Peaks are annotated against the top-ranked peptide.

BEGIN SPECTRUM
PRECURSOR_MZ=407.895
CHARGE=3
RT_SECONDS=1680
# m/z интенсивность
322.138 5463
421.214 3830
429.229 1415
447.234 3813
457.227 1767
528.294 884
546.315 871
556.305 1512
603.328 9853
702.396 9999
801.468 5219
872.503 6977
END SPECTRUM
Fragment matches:
- 447.234: y3 +YHK
- 603.328: y5 +GV
- 702.396: y6 +V
- 801.468: y7 +V
- 872.503: y8 +A
- 421.214: b4
- 429.229: y3-H2O
- 528.294: y4-H2O
Suggested sequence: VSYAVVGVYHK (high)
Bond coverage: 5 of 10; Precursor neutral mass: 1220.663 Da

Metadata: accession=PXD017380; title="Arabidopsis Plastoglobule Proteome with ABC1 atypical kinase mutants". Sample organism: Arabidopsis thaliana. Recorded for this sample: strain: Col-0; time: 2.5 weeks growth; medium: soil, 16 hour photoperiod. The protease used was trypsin. MS instrument: Q Exactive.